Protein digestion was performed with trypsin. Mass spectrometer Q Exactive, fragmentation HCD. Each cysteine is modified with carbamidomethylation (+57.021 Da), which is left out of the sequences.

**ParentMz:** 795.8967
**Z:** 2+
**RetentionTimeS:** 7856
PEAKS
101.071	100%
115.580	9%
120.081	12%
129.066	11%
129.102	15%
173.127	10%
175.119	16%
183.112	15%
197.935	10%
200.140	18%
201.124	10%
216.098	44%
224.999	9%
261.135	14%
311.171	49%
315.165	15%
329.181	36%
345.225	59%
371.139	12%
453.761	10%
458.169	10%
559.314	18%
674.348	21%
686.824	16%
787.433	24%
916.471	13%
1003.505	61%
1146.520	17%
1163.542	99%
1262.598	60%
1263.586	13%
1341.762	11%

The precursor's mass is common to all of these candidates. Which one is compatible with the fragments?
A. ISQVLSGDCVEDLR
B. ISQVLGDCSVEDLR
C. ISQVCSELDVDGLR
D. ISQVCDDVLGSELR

C - ISQVCSELDVDGLR.

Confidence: 0.99
Peak identities: 175.119 = y1; 345.225 = y3; 559.314 = y5; 674.348 = y6; 787.433 = y7; 916.471 = y8; 1003.505 = y9; 1163.542 = y10; 1262.598 = y11; 201.124 = b2; 329.181 = b3; 1146.520 = y10-NH3; 686.824 = y12-H2O++; 183.112 = b2-H2O; 311.171 = b3-H2O; 173.127 = a2; 216.098 = internal SQ; 315.165 = internal SQV; 101.071 = Q immonium